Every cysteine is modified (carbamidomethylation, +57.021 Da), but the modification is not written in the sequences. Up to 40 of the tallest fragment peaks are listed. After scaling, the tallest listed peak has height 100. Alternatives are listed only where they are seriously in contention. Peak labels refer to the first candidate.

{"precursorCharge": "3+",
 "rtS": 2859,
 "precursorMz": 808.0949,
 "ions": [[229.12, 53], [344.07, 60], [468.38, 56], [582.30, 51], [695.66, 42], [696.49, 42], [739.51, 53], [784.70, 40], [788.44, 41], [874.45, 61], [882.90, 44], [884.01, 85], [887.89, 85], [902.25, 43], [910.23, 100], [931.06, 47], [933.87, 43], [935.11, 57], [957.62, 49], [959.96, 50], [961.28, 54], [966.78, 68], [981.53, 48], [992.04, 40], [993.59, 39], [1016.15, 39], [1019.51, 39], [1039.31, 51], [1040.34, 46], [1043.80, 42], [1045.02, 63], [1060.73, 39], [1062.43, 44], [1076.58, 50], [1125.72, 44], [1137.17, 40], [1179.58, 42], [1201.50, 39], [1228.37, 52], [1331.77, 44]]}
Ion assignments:
y4: 468.38
y5: 582.30
y13++: 739.51
y16++: 910.23
y17++: 966.78
b2: 229.12
b3: 344.07
y12++ or y6: 695.66
Candidate sequences: {"NNDFIILDSINNQILINPSHK": "good, 90%"}
Chemical formula: C107H172N30O34
Share of listed intensity explained: 24%
Neutral mass: 2421.263 Da

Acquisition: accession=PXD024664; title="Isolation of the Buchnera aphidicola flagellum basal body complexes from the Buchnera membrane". The sample is from Buchnera aphidicola str. APS (Acyrthosiphon pisum). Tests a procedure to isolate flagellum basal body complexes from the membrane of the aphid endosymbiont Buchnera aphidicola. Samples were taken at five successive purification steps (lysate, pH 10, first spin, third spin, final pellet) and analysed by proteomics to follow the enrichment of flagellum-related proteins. Recorded for this sample: strain: APS (symbiont of Acyrthosiphon pisum); material: Buchnera cells isolated from pea aphids; host: Acyrthosiphon pisum line LSR1, 4th instar. Cleaved with trypsin. Data acquired on Orbitrap Fusion. Fragment masses are of low resolution, good to about 0.5 m/z.